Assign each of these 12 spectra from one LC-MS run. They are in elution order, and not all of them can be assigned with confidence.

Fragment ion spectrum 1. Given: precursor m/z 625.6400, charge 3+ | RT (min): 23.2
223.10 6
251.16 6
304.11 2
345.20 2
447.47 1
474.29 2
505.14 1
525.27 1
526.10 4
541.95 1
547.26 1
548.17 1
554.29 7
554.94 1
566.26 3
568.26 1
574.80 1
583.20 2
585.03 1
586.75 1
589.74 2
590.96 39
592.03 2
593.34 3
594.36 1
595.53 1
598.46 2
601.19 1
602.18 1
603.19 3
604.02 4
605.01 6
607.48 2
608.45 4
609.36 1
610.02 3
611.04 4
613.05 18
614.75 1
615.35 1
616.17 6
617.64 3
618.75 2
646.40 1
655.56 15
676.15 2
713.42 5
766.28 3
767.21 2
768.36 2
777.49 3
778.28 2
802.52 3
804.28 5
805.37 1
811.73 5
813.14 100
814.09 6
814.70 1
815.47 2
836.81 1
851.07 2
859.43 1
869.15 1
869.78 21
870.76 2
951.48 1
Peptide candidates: {"HIAEDSDRK(cam)YEEVAR": "moderate, 70%", "something else": "very weak, 30%"}
Matched peaks: 813.14 (y_13^2) | 869.78 (y_14^2) | 655.56 (y_10^2) | 554.29 (y_8^2) | 223.10 (a_2) | 251.16 (b_2) | 777.49 (y_12^2) | 566.26 (b_5) | 603.19 (y_5) | 766.28 (y_6) | 474.29 (y_4) | 768.36 (b_7) | 767.21 (y_6 M+1)

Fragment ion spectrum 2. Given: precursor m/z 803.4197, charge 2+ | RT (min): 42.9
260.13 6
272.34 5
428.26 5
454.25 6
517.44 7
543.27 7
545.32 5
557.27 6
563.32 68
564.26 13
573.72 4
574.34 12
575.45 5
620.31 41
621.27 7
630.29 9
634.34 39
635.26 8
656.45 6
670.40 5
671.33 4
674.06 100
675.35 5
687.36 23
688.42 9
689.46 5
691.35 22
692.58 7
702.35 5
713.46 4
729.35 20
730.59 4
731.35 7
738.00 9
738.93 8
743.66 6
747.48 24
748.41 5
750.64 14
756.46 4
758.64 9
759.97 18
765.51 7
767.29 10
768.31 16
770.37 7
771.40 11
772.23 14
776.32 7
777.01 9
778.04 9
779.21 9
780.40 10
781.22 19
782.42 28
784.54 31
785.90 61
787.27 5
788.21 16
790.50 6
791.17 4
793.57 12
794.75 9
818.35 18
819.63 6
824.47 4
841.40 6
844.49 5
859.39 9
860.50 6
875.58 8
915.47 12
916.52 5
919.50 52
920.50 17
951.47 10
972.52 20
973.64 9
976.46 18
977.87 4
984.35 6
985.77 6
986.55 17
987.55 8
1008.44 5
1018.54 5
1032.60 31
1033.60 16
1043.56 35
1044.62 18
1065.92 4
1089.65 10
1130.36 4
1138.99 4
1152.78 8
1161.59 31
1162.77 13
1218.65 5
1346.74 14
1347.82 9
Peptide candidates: {"MQK(cam)EITALAPSTMK": "moderate, 70%", "MQKE(cam)ITALAPSTMK": "very weak, 5%", "something else": "very weak, 25%"}
Localization is not certain.
Matched peaks (best match): 674.06 (y_12^2) | 563.32 (y_5) | 919.50 (y_9) | 634.34 (y_6) | 1043.56 (b_9) | 1161.59 (y_11) | 1032.60 (y_10) | 747.48 (y_7) | 687.36 (b_5) | 972.52 (b_8) | 1044.62 (b_9 M+1) | 818.35 (y_8) | 920.50 (y_9 M+1) | 1033.60 (y_10 M+1) | 1346.74 (y_12) | 1162.77 (y_11 M+1) | 564.26 (y_5 M+1) | 574.34 (b_4) | 771.40 (b_6-NH3) | 738.00 (y_13^2) | 1347.82 (y_12 M+1) | 859.39 (b_7) | 973.64 (b_8 M+1) | 688.42 (b_5 M+1) | 635.26 (y_6 M+1) | 770.37 (b_6-H2O) | 841.40 (b_7-H2O) | 557.27 (b_4-NH3) | 860.50 (b_7 M+1) | 428.26 (b_3-NH3) | 748.41 (y_7 M+1) | 545.32 (y_5-H2O) | 670.40 (b_5-NH3) | 575.45 (b_4 M+1)

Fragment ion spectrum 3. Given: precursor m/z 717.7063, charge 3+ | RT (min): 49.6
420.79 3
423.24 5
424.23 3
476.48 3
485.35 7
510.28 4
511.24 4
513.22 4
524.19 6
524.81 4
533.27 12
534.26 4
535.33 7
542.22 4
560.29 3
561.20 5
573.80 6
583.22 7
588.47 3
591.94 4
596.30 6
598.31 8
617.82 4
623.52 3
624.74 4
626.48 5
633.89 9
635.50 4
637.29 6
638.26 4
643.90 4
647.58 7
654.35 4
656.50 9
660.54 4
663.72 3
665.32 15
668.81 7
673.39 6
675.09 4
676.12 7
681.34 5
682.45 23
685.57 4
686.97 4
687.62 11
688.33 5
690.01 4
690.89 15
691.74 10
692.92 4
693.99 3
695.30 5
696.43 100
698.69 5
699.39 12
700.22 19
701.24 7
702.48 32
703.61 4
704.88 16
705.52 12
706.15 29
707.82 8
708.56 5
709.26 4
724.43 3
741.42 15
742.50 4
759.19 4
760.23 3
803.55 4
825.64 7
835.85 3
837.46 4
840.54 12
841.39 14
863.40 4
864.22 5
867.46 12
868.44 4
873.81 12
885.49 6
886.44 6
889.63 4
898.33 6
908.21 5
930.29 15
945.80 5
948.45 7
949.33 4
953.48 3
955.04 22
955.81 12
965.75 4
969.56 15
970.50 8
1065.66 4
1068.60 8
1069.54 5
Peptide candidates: {"EILDSRGNPTVEVDLH(cam)TAK": "moderate, 65%", "EILDSRGNPTVEVDLHTAK(cam)": "very weak, 5%", "something else": "very weak, 30%"}
Localization is not certain.
Matched peaks (best match): 696.43 (b_6-H2O) | 706.15 (b_13^2) | 955.04 (y_17^2) | 690.89 (y_12^2) | 741.42 (y_6) | 969.56 (y_8) | 841.39 (y_15^2) | 533.27 (b_10-H2O^2) | 840.54 (y_7) | 867.46 (b_8-H2O) | 633.89 (y_11^2) | 656.50 (b_12^2) | 970.50 (y_8 M+1) | 1068.60 (y_9) | 885.49 (b_8) | 626.48 (y_5) | 1069.54 (y_9 M+1) | 742.50 (y_6 M+1)

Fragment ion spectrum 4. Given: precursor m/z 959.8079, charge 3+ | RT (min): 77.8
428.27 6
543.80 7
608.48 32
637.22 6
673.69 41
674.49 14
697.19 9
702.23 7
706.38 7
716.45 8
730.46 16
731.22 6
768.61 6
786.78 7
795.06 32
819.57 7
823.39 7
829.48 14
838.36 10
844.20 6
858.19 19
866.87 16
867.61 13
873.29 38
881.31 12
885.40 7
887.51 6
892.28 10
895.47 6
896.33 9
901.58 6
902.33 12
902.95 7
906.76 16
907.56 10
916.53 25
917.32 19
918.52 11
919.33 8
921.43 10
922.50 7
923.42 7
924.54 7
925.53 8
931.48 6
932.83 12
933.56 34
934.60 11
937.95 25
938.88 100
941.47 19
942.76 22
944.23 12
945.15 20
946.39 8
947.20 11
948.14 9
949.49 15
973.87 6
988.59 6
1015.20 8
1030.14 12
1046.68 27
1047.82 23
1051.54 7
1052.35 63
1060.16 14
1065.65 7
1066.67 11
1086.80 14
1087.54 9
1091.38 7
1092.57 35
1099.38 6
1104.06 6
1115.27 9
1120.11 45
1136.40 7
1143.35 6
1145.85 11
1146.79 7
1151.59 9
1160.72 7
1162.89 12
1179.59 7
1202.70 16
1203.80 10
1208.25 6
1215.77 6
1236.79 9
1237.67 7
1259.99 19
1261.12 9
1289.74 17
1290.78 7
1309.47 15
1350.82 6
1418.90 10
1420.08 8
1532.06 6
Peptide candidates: {"TREGNDLYHEMIESGVINLK(cam)DATSK": "weak, 50%", "TREGNDLYHEMIESGVINLKD(cam)ATSK": "very weak, 20%", "TREGNDLYHEMIESGVINLKDATSK(cam)": "very weak, 5%", "something else": "very weak, 25%"}
Localization is not certain.
Matched peaks (best match): 673.69 (b_11^2) | 933.56 (y_8) | 795.06 (b_13^2) | 608.48 (b_10^2) | 1046.68 (y_9) | 916.53 (b_16^2 or y_8-NH3) | 1289.74 (y_12) | 730.46 (b_12^2) | 1202.70 (y_11) | 866.87 (b_15^2) | 949.49 (b_8) | 1086.80 (b_19^2) | 829.48 (b_14-H2O^2) | 1030.14 (b_18^2) | 934.60 (y_8 M+1) | 1145.85 (y_10) | 838.36 (b_14^2) | 1203.80 (y_11 M+1) | 1418.90 (y_13) | 1236.79 (b_21^2) | 1420.08 (y_13 M+1) | 1160.72 (y_20^2) | 1146.79 (y_10 M+1) | 819.57 (y_7) | 1290.78 (y_12 M+1) | 706.38 (y_6) | 543.80 (b_9^2) | 931.48 (b_8-H2O) | 887.51 (y_16-H2O^2)

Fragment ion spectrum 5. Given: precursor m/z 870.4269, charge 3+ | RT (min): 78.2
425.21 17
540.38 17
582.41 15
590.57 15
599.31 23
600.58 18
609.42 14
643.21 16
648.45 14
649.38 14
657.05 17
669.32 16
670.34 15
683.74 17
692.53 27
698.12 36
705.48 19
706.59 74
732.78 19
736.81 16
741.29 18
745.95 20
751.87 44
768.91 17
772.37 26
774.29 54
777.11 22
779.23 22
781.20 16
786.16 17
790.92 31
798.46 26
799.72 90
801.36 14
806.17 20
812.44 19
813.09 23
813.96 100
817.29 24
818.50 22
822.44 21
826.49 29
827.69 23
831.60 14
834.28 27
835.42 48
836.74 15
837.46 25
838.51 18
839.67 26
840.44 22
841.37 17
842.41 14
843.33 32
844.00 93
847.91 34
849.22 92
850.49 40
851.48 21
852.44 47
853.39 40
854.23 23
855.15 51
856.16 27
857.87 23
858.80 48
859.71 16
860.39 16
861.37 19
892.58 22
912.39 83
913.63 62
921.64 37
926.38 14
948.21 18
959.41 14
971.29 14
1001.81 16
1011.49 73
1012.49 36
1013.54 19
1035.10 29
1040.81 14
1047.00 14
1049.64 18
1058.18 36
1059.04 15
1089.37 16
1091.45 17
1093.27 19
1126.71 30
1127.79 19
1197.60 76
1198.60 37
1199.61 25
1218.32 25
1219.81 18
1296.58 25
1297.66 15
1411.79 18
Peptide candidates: {"GIWHNDNKSFLVWVNEEDHLR picked at isotope +1": "moderate, 75%", "GIWHN(deam)DNKSFLVWVNEEDHLR": "very weak, 5%", "something else": "very weak, 20%"}
Matched peaks (best match): 849.22 (b_14^2) | 799.72 (b_13^2) | 912.39 (y_7) | 1197.60 (y_9) | 706.59 (b_12^2) | 1011.49 (y_8) | 1198.60 (y_9 M+1) | 1058.18 (y_17^2) | 1012.49 (y_8 M+1) | 1126.71 (y_18^2) | 1035.10 (b_17^2) | 798.46 (y_6) | 1296.58 (y_10) | 837.46 (b_7) | 779.23 (y_12^2) | 822.44 (y_13^2) | 705.48 (y_11^2) | 1219.81 (y_19^2) | 600.58 (b_10^2) | 1411.79 (b_12) | 540.38 (y_4) | 425.21 (y_3) | 657.05 (b_11^2) | 669.32 (y_5) | 1297.66 (y_10 M+1)

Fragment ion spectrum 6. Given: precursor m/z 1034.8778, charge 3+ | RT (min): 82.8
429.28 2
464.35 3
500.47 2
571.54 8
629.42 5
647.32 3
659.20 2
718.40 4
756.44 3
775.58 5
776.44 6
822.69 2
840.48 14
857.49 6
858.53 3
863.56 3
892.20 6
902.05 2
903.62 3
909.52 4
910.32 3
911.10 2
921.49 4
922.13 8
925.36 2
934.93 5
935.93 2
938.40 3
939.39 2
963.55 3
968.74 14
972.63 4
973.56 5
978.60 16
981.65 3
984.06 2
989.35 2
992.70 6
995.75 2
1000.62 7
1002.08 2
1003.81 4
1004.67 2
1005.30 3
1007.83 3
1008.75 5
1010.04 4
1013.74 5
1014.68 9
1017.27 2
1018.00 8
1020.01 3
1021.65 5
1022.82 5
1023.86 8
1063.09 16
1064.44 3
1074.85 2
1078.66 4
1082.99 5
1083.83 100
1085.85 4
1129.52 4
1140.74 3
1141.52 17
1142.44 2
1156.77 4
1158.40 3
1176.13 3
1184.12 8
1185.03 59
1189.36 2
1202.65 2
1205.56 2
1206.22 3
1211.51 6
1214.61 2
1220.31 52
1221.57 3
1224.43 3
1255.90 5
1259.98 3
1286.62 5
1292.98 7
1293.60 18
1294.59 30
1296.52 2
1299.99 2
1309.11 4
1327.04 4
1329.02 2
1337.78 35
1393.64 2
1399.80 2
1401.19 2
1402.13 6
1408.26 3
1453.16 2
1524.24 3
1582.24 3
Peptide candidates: {"EATESFASDPILYRPVAVALDTK(cam)GPEIR": "weak, 55%", "EATESFASDPILYRPVAVALDTKGPE(cam)IR": "very weak, 15%", "something else": "very weak, 30%"}
Localization is not certain.
Matched peaks (best match): 1293.60 (y_23^2) | 840.48 (y_7-NH3 or y_15^2) | 1184.12 (y_21^2) | 857.49 (y_7) | 972.63 (y_8) | 1156.77 (y_10) | 938.40 (b_9) | 756.44 (y_6) | 858.53 (y_7 M+1) | 939.39 (b_9 M+1)

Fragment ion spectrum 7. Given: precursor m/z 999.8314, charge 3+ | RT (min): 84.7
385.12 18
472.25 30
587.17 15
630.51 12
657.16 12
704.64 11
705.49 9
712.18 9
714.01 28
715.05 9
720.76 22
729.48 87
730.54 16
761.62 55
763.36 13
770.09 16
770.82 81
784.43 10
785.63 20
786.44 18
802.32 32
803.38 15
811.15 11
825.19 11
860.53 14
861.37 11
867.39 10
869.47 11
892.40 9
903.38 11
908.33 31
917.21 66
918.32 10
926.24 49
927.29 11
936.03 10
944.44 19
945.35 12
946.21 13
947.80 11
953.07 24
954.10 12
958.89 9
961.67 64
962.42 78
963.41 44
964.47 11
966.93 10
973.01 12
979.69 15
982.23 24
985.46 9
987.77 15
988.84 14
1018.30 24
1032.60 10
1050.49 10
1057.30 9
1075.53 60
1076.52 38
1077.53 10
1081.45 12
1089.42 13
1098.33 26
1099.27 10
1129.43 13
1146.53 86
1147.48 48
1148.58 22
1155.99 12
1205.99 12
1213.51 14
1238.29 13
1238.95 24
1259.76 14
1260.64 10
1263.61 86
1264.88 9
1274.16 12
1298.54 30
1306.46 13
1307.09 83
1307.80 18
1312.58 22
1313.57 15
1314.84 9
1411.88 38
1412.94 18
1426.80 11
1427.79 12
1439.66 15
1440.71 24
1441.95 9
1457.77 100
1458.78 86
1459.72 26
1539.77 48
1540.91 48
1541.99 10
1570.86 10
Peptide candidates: {"ADHQPLTEASYVNLPTIALC(cam)NTDSPLR picked at isotope +1": "strong, 85%", "something else": "very weak, 15%"}
Chemical formula: C129H206N36O44S
Matched peaks: 1457.77 (y_13) | 729.48 (y_13^2) | 1458.78 (y_13 M+1) | 1146.53 (y_10) | 1307.09 (b_24^2) | 770.82 (b_14^2) | 962.42 (y_8) | 961.67 (b_18^2) | 1075.53 (y_9) | 926.24 (b_17^2) | 1539.77 (b_14) | 1540.91 (b_14 M+1) | 1147.48 (y_10 M+1) | 1411.88 (b_26^2) | 1076.52 (y_9 M+1) | 802.32 (y_7) | 472.25 (y_4) | 714.01 (b_13^2) | 1018.30 (b_19^2) | 1440.71 (y_13-NH3) | 1312.58 (b_12) | 944.44 (y_8-H2O) | 385.12 (y_3) | 587.17 (y_5) | 803.38 (y_7 M+1) | 1313.57 (b_12 M+1) | 860.53 (b_16-H2O^2) | 1213.51 (b_11) | 1259.76 (y_11) | 763.36 (b_7) | 630.51 (y_11^2) | 869.47 (b_16^2) | 1260.64 (y_11 M+1) | 1570.86 (y_14) | 1050.49 (b_10) | 892.40 (b_8)

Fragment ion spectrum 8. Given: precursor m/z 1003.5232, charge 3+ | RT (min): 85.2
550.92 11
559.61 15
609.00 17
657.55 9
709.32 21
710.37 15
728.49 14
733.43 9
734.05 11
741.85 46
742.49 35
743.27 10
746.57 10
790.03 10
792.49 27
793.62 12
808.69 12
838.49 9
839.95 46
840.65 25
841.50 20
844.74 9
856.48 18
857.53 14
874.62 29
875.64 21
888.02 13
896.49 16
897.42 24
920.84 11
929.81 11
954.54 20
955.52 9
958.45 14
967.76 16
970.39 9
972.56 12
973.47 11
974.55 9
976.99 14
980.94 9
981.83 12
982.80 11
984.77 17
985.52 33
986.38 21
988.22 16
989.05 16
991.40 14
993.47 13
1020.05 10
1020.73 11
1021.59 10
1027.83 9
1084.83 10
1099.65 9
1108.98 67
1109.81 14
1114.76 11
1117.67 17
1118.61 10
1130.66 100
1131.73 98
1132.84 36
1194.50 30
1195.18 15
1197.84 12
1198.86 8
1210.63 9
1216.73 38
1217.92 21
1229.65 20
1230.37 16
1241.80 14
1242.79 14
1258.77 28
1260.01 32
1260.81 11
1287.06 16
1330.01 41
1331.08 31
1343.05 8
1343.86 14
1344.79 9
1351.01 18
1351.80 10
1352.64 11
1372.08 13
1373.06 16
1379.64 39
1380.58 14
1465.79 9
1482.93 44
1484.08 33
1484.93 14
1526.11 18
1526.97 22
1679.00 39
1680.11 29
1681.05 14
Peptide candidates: {"HIADLAGN(deam)PDLVLPVPAFNVINGGSHAGNK": "very weak, 25%", "HIADLAGNPDLVLPVPAFNVINGGSHAGNK picked at isotope +1": "very weak, 25%", "HIADLAGNPDLVLPVPAFN(deam)VINGGSHAGNK": "very weak, 10%", "something else": "weak, 40%"}
Matched peaks (best match): 1108.98 (y_22^2) | 741.85 (y_15^2) | 839.95 (y_17^2) | 1482.93 (y_15) | 1379.64 (y_28^2) | 1679.00 (y_17) | 1484.08 (y_15 M+1) | 1194.50 (y_24^2) | 1680.11 (y_17 M+1) | 1526.97 (b_15) | 841.50 (y_9) | 954.54 (y_10) | 1287.06 (y_26^2) | 1230.37 (y_25^2) | 1084.83 (b_21^2) | 955.52 (y_10 M+1)

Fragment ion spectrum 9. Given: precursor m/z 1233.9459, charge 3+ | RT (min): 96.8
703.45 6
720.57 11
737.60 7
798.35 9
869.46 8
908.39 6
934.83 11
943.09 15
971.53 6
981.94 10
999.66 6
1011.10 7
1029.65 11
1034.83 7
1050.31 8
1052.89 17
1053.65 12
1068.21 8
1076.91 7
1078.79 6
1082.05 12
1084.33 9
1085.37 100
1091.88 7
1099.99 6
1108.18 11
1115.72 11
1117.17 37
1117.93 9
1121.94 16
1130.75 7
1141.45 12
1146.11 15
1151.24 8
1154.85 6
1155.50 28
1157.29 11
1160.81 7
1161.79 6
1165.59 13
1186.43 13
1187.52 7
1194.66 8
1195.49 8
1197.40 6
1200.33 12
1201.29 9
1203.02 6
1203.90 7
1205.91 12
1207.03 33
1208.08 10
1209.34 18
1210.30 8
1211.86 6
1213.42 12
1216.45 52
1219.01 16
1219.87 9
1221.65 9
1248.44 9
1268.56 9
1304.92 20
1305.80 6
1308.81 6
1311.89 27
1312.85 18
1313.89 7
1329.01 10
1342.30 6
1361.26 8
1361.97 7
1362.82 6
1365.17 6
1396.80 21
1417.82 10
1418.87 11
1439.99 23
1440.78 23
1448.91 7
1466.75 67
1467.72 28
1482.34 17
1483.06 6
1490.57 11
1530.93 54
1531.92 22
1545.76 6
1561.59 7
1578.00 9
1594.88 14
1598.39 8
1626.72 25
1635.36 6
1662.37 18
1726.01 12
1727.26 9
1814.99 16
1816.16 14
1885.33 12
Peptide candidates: {"FTQAGSEVSALLGRIPSAVGYQPTLATDMGTM(ox)QER picked at isotope +1": "weak, 45%", "FTQAGSEVSALLGRIPSAVGYQ(deam)PTLATDMGTM(ox)QER": "weak, 40%", "something else": "very weak, 15%"}
Matched peaks (best match): 1085.37 (y_20^2) | 1466.75 (y_13) | 1530.93 (b_15) | 1216.45 (b_24^2) | 1117.17 (b_22^2) | 1467.72 (y_13 M+1) | 1155.50 (y_10) | 1626.72 (y_31^2) | 1531.92 (b_15 M+1) | 1396.80 (y_26^2) | 1304.92 (y_24^2) | 1814.99 (y_16) | 943.09 (b_19^2) | 1816.16 (y_16 M+1) | 1594.88 (y_14) | 1165.59 (b_23^2) | 1726.01 (y_33^2) | 1418.87 (b_14 M+1) | 1417.82 (b_14) | 1268.56 (y_11) | 1084.33 (y_9) | 1248.44 (y_23^2) | 1361.26 (y_25^2) | 703.45 (b_7-H2O) | 971.53 (b_20^2)

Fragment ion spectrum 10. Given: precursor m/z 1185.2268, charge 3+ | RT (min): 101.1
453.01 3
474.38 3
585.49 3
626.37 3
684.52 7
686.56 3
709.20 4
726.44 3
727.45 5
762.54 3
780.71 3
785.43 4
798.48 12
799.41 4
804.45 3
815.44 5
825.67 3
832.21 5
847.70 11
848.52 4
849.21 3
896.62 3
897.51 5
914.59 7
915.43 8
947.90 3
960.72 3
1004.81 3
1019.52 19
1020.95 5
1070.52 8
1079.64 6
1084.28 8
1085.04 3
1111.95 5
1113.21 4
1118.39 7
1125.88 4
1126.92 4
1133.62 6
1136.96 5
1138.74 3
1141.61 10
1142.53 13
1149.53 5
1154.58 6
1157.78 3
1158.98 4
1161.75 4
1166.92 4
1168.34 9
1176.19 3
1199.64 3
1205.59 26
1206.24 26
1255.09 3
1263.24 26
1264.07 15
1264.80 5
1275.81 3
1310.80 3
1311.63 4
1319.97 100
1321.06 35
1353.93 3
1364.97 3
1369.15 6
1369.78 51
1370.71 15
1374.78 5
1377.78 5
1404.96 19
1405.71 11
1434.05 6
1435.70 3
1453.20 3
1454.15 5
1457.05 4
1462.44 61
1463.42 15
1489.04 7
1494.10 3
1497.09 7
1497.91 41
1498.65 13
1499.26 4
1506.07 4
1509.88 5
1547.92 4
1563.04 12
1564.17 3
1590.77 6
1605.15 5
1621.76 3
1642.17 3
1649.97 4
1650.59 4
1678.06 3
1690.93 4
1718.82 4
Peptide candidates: not identified

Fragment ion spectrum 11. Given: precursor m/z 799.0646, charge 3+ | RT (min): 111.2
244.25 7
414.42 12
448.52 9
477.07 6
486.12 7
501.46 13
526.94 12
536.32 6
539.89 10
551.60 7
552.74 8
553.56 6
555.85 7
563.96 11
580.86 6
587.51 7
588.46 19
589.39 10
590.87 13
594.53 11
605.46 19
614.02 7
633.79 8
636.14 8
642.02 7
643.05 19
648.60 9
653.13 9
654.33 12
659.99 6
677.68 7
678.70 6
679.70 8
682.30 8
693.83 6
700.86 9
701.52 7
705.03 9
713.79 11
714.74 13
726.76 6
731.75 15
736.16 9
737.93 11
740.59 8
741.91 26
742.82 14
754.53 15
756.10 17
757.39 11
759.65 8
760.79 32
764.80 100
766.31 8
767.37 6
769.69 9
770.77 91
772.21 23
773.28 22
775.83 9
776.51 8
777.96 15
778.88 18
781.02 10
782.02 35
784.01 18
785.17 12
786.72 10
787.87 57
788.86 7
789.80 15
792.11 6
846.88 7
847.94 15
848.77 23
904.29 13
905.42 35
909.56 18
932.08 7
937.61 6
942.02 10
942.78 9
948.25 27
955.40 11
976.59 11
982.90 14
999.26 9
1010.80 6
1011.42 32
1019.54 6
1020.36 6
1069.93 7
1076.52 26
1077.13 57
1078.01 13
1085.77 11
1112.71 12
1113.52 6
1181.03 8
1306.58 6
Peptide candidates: {"(cam)-VAMQDATAQMAMLQFISSGLPK": "very weak, 15%", "VAMQD(cam)ATAQMAMLQFISSGLPK": "very weak, 10%", "VAM(cam)QDATAQMAMLQFISSGLPK": "very weak, 5%", "something else": "moderate, 70%"}
Localization is not certain.
Matched peaks (best match): 948.25 (b_17^2) | 1076.52 (b_20^2 or a_10) | 588.46 (y_6 or b_11^2) | 847.94 (b_15^2) | 501.46 (y_5) | 904.29 (b_16^2) | 414.42 (y_4) | 976.59 (y_9) | 757.39 (b_7-NH3) | 955.40 (b_9-H2O or y_18^2) | 775.83 (y_14^2) | 244.25 (y_2) | 1306.58 (b_12)

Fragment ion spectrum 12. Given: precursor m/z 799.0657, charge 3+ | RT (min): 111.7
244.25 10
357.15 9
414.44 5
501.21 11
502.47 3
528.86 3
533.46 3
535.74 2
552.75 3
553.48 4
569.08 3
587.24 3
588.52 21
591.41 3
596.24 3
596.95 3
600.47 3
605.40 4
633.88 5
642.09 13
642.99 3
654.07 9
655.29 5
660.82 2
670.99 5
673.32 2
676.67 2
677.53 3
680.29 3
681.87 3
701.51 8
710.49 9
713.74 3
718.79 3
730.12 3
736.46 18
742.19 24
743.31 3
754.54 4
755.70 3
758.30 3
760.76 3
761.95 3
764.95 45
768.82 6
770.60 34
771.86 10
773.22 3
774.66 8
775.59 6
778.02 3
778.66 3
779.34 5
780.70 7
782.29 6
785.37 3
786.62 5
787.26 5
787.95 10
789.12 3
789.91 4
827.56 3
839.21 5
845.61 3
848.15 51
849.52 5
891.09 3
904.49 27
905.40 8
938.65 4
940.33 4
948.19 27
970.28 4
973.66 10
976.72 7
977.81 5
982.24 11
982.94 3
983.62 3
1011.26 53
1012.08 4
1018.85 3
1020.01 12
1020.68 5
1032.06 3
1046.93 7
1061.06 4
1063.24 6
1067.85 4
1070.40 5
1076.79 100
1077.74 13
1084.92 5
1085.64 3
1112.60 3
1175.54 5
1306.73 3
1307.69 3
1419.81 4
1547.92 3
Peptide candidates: {"(cam)-VAMQDATAQMAMLQFISSGLPK": "weak, 55%", "VAMQD(cam)ATAQMAMLQFISSGLPK": "very weak, 5%", "VAM(cam)QDATAQMAMLQFISSGLPK": "very weak, 5%", "something else": "very weak, 35%"}
Localization is not certain.
Matched peaks (best match): 1076.79 (b_20^2) | 1011.26 (b_19-H2O^2) | 848.15 (b_15^2) | 948.19 (b_17^2) | 904.49 (b_16^2) | 588.52 (y_6 or b_11^2) | 1020.01 (b_19^2) | 501.21 (y_5) | 973.66 (b_9) | 244.25 (y_2) | 357.15 (y_3) | 654.07 (b_12^2) | 710.49 (b_13^2) | 701.51 (y_7) | 976.72 (y_9) | 977.81 (y_9 M+1) | 414.44 (y_4) | 1175.54 (b_11) | 1419.81 (b_13) | 1306.73 (b_12) | 845.61 (b_8) | 1307.69 (b_12 M+1) | 1547.92 (b_14) | 673.32 (b_6)

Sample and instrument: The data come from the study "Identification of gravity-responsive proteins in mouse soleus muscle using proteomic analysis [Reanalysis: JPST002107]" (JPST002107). Sample: Mus musculus. Peptides were generated by digestion with trypsin. The measurements used LTQ Orbitrap Elite as the mass spectrometer and CID for fragmentation. Fragment tolerance: 0.5 m/z.